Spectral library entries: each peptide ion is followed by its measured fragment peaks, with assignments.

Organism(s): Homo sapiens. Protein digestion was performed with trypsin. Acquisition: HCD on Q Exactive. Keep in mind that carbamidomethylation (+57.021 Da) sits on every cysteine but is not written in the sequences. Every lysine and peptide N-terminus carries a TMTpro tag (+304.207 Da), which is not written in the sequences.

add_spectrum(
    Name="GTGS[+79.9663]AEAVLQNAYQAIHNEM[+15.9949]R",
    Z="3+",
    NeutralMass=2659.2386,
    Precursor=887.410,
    masses=[110.070, 125.272, 136.074, 143.116, 159.120, 159.495, 159.662, 169.669, 201.085, 215.866, 242.147, 243.106, 252.106, 258.153, 260.994, 269.050, 292.126, 296.073, 316.684, 330.681, 351.649, 368.637, 381.204, 395.202, 430.720, 455.258, 463.278, 501.235, 520.300, 565.265, 589.320, 638.294, 660.356, 684.701, 702.290, 722.756, 789.398, 822.413, 860.434, 931.508, 950.470, 951.470, 958.407, 959.499, 1072.587, 1082.614, 1113.531, 1169.131, 1184.567, 1282.215, 1298.615, 1299.611, 1314.792, 2523.887],
    heights=[22, 12, 22, 12, 12, 12, 10, 12, 16, 13, 32, 12, 13, 22, 12, 14, 18, 13, 71, 60, 20, 15, 17, 100, 51, 15, 14, 21, 15, 15, 45, 42, 55, 14, 18, 15, 50, 38, 74, 19, 24, 29, 27, 47, 17, 14, 34, 15, 20, 16, 15, 25, 12, 18],
    annotation=["imm H", "", "imm Y", "", "", "", "", "", "", "", "", "", "", "y2-CH4SO", "", "", "", "", "", "", "y5²⁺", "", "", "", "", "int VLQN", "b2", "y4-CH4SO", "b3", "", "b4-H3PO4", "y5-CH4SO", "b5-H3PO4", "", "y5", "", "b6-H3PO4", "y7-CH4SO", "b7-H3PO4", "", "y8-CH4SO", "y8-CH4SO M+1", "b7", "b8-H3PO4", "b9-H3PO4", "", "y9-CH4SO", "", "y10-CH4SO", "", "b10", "", "", ""]
)
How sure: high, 99%

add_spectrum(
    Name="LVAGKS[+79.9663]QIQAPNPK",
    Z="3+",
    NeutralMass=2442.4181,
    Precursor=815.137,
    masses=[111.571, 113.085, 115.139, 121.822, 141.465, 141.936, 153.877, 163.748, 177.944, 181.898, 200.451, 212.101, 230.168, 231.676, 233.178, 246.262, 258.357, 285.006, 305.211, 384.191, 388.284, 390.300, 418.294, 451.315, 517.362, 547.366, 548.367, 662.410, 680.442, 695.270, 748.823, 758.471, 759.462, 1055.290, 1084.996, 1202.534, 1364.477, 1620.106, 1698.277, 1718.573, 2054.882, 2439.676],
    heights=[8, 7, 12, 7, 8, 7, 7, 7, 7, 8, 7, 10, 23, 7, 15, 8, 7, 9, 24, 7, 21, 8, 29, 20, 22, 8, 100, 11, 8, 8, 8, 14, 38, 8, 8, 8, 8, 9, 8, 9, 9, 10],
    annotation=["", "", "", "", "", "", "", "", "", "", "", "int PN", "", "", "", "", "", "", "tag ion", "", "", "a1", "b1", "y1", "b2", "", "y2", "y3", "", "", "", "b9-H3PO4²⁺", "y4", "", "", "", "", "", "", "", "", ""]
)
How sure: high, 99%